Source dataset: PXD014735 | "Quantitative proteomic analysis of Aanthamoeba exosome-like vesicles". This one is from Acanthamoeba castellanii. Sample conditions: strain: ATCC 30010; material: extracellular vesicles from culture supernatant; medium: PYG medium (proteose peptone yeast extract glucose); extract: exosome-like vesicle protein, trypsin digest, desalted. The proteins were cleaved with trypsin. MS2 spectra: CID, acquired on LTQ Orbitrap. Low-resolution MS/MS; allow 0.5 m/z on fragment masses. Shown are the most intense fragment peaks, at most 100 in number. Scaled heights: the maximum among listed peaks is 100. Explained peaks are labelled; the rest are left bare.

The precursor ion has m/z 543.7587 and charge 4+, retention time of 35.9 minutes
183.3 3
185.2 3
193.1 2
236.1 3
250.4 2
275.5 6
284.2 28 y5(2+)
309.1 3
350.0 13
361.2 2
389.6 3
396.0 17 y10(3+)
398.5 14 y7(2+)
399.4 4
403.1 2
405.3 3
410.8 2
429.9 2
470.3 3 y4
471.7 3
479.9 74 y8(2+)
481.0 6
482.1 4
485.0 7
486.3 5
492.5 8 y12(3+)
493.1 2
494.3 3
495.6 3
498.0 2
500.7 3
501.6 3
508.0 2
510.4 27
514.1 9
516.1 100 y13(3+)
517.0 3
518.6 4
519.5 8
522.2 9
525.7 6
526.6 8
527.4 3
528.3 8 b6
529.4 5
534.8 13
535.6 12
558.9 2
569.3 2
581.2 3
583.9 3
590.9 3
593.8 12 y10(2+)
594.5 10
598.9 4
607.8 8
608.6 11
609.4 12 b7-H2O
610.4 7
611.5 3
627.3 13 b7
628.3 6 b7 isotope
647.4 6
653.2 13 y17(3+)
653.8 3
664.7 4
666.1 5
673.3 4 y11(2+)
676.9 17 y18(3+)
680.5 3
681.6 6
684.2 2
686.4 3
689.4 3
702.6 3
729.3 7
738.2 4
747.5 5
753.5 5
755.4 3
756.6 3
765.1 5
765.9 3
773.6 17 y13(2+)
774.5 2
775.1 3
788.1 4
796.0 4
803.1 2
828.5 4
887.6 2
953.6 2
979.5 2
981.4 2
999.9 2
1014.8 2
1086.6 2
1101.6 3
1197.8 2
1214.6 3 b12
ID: GSAPNTVAEC[Carbamidomethyl]NIYLDPHSAR
Reliability: almost certain
Also possible: nothing close
PTMs: carbamidomethylation on C10
Formula: C91H142N28O32S
Error: -0.4 ppm
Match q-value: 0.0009
Protein match: Inosineuridine preferring nucleoside hydrolase family protein (ACA1_101060, L8GG65)
Protein positions: 191-210
Species: Acanthamoeba castellanii
Measured neutral mass: 2171.006 Da
Stretches of unproven order: G1-S2, P4-T6, N11-I12, L14-D15, H17-R20